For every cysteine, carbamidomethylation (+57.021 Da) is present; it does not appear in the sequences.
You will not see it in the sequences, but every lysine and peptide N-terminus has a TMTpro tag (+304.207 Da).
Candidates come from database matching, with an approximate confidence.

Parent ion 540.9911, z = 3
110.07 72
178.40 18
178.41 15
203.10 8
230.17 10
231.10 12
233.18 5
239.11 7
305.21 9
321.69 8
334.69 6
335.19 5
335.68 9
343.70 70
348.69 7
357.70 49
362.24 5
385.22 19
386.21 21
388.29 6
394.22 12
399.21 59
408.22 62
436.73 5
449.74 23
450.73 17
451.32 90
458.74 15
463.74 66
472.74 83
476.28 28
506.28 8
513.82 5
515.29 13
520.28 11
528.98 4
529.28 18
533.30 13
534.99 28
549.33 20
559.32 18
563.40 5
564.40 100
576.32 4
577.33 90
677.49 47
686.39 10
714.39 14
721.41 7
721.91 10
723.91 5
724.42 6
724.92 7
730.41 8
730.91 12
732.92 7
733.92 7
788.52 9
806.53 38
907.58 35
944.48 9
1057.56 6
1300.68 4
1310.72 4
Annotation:
564.40  y2
577.33  b3
451.32  y1
472.74  b6++
110.07  H immonium
463.74  b6-H2O++
408.22  b5++
399.21  b5-H2O++
357.70  b4++
677.49  y3
806.53  y4
907.58  y5
534.99  prec-H2O+++
476.28  b2
549.33  a3
559.32  b3-H2O
529.28  b7++
714.39  b4
231.10  internal-TE
520.28  b7-H2O++
686.39  a4
788.52  y4-H2O
944.48  b6
305.21  intact tag
203.10  internal-TE-CO
348.69  b4-H2O++
239.11  internal-TH
1057.56  b7
513.82  y6-H2O++
362.24  b1
ID: GNTHTEILK [confident, 99%]
Modifications: only the fixed ones; Molecular formula: C59[13C]14H123N15[15N]4O21; Theoretical neutral mass: 1619.9492 Da; Share of listed intensity explained: 72%; Bond coverage: 8 of 8; Source protein: Alpha-1-antiproteinase (SERPINA1, P34955); Organism: Bos taurus

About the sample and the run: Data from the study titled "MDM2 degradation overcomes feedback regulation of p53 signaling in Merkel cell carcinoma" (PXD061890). Source organism: Homo sapiens. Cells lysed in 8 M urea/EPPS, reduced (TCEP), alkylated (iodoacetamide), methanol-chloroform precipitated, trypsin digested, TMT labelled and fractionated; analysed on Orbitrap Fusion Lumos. Digestion of the proteins employed trypsin. Data were collected with HCD fragmentation on Orbitrap Fusion Lumos.